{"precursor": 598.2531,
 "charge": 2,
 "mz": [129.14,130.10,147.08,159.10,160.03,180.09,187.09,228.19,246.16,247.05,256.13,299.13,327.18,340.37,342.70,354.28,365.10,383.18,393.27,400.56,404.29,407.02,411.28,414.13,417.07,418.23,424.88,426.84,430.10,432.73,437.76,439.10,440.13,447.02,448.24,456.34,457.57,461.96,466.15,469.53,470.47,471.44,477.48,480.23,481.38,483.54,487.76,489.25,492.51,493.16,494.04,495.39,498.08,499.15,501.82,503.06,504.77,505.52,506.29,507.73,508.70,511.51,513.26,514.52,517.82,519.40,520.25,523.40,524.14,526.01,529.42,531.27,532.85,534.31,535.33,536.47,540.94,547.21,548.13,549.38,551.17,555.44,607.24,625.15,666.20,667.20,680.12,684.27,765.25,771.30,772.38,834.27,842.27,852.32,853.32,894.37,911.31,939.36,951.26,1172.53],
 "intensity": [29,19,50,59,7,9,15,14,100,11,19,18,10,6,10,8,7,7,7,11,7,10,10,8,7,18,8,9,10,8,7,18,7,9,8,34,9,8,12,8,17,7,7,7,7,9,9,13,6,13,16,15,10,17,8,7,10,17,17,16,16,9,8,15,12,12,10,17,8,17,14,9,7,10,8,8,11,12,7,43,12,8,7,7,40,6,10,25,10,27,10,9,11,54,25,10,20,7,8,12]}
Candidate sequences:
1. SVS[+79.9663]ASHEGDVK (secure)
Modified residues: phosphorylation on S3; Molecular formula: C45H75N14O22P; Calculated mass: 1194.4918 Da; Precursor error: -0.1 ppm; Protein's organism: Mus musculus; Measured neutral mass: 1194.492 Da; Stretches of unproven order: S1-V2, G8-D9
Identified fragments: [(147.08, "y1"), (246.16, "y2"), (418.23, "y4"), (547.21, "y5"), (684.27, "y6"), (342.70, "y6^2"), (771.30, "y7"), (842.27, "y8"), (187.09, "b2"), (911.31, "y9-H3PO4"), (456.34, "y9-H3PO4^2"), (256.13, "b3-H3PO4"), (327.18, "b4-H3PO4"), (407.02, "b4-H2O"), (414.13, "b5-H3PO4"), (494.04, "b5-H2O"), (551.17, "b6-H3PO4"), (852.32, "b9-H3PO4"), (426.84, "b9-H3PO4^2"), (951.26, "b10-H3PO4"), (159.10, "a2"), (549.38, "prec-H3PO4^2"), (772.38, "y7 isotope"), (853.32, "b9-H3PO4 isotope")]

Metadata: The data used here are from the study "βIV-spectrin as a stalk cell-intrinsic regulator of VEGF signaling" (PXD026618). Biological source: Mus musculus. Sample conditions: material: endothelial cells; extract: phosphopeptide enrichment, TiO2. Recorded on Orbitrap Fusion Lumos. Expect fragment mass errors of up to 0.5 m/z.